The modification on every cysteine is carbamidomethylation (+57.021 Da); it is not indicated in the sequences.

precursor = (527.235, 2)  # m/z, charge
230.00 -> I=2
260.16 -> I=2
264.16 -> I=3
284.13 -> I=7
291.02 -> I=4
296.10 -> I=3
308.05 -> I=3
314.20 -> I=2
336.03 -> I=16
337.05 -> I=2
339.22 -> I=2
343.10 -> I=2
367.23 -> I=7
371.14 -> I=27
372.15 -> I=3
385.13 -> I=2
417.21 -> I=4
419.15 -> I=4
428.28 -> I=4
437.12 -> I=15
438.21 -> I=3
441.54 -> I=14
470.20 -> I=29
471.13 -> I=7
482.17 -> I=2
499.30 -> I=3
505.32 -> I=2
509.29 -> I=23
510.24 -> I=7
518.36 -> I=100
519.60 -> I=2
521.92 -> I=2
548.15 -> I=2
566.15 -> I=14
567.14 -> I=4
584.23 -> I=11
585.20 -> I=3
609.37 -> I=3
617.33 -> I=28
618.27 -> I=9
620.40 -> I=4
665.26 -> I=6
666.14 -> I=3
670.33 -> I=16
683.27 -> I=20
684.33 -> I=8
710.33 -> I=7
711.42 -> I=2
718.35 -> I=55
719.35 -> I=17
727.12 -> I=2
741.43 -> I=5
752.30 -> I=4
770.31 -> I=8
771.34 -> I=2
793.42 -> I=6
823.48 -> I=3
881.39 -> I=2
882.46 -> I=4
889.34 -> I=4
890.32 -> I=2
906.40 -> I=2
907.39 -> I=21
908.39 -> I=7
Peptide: DGYTFVSHQ, 0.99
Modifications: none; Formula: C47H64N12O16; Matched intensity: 75%; Cleavages seen: 7 of 8; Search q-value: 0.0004; Source protein: Isocitrate lyase (aceA, P0A9G6); Residues: 392-400; Protein's organism: Escherichia coli; Order not fixed by the main ion series: D1-G2
Matched peaks:
230.00 -> I=2 = n/a
260.16 -> I=2 = n/a
264.16 -> I=3 = n/a
284.13 -> I=7 = y2
291.02 -> I=4 = n/a
296.10 -> I=3 = n/a
308.05 -> I=3 = a3
314.20 -> I=2 = n/a
336.03 -> I=16 = b3
337.05 -> I=2 = n/a
339.22 -> I=2 = n/a
343.10 -> I=2 = n/a
367.23 -> I=7 = n/a
371.14 -> I=27 = y3
372.15 -> I=3 = y3 isotope
385.13 -> I=2 = n/a
417.21 -> I=4 = n/a
419.15 -> I=4 = b4-H2O
428.28 -> I=4 = n/a
437.12 -> I=15 = b4
438.21 -> I=3 = b4 isotope
441.54 -> I=14 = n/a
470.20 -> I=29 = y4
471.13 -> I=7 = y4 isotope
482.17 -> I=2 = n/a
499.30 -> I=3 = n/a
505.32 -> I=2 = n/a
509.29 -> I=23 = n/a
510.24 -> I=7 = n/a
518.36 -> I=100 = precursor-H2O^2
519.60 -> I=2 = n/a
521.92 -> I=2 = n/a
548.15 -> I=2 = n/a
566.15 -> I=14 = b5-H2O
567.14 -> I=4 = b5-H2O isotope
584.23 -> I=11 = b5
585.20 -> I=3 = b5 isotope
609.37 -> I=3 = n/a
617.33 -> I=28 = y5
618.27 -> I=9 = y5 isotope
620.40 -> I=4 = n/a
665.26 -> I=6 = b6-H2O
666.14 -> I=3 = b6-H2O isotope
670.33 -> I=16 = n/a
683.27 -> I=20 = b6
684.33 -> I=8 = b6 isotope
710.33 -> I=7 = n/a
711.42 -> I=2 = n/a
718.35 -> I=55 = y6
719.35 -> I=17 = y6 isotope
727.12 -> I=2 = n/a
741.43 -> I=5 = n/a
752.30 -> I=4 = b7-H2O
770.31 -> I=8 = b7
771.34 -> I=2 = b7 isotope
793.42 -> I=6 = n/a
823.48 -> I=3 = n/a
881.39 -> I=2 = y7
882.46 -> I=4 = n/a
889.34 -> I=4 = b8-H2O
890.32 -> I=2 = b8-H2O isotope
906.40 -> I=2 = n/a
907.39 -> I=21 = b8
908.39 -> I=7 = b8 isotope

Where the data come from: The sample is from Escherichia coli. The sample: method: C18 nanoLC, Orbitrap Fusion Lumos, positive mode, DDA CID. Protease for the digest: trypsin. The fragments were produced by CID. Low-resolution MS/MS; allow 0.5 m/z on fragment masses.